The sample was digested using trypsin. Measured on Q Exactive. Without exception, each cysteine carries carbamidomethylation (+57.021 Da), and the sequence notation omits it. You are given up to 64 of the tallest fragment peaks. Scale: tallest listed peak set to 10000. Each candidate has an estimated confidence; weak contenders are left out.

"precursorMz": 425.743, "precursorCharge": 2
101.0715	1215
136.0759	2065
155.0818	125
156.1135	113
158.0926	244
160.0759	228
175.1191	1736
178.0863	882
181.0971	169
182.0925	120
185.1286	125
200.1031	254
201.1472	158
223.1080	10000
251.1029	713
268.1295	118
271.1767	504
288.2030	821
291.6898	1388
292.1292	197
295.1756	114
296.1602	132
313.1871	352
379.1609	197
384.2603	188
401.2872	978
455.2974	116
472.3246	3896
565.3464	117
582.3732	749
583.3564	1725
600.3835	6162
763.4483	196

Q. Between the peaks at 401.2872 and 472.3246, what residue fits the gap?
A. The spacing comes out at 71.0374. That corresponds to alanine (A), residue mass 71.0371.

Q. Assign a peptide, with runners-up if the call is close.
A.
* SYGAALLR - 99%

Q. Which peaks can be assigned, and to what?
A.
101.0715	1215 unassigned
136.0759	2065 imm Y
155.0818	125 unassigned
156.1135	113 unassigned
158.0926	244 y_1-NH3
160.0759	228 unassigned
175.1191	1736 y_1
178.0863	882 unassigned
181.0971	169 unassigned
182.0925	120 unassigned
185.1286	125 internal AL
200.1031	254 internal GAA
201.1472	158 unassigned
223.1080	10000 a_2
251.1029	713 b_2
268.1295	118 unassigned
271.1767	504 y_2-NH3
288.2030	821 y_2
291.6898	1388 unassigned
292.1292	197 internal YGA
295.1756	114 unassigned
296.1602	132 unassigned
313.1871	352 internal GAAL
379.1609	197 b_4
384.2603	188 y_3-NH3
401.2872	978 y_3
455.2974	116 y_4-NH3
472.3246	3896 y_4
565.3464	117 unassigned
582.3732	749 unassigned
583.3564	1725 y_6-NH3
600.3835	6162 y_6
763.4483	196 y_7

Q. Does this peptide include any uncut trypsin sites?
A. It has none.

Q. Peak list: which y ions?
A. y1, y2, y3, y4, y6 and y7.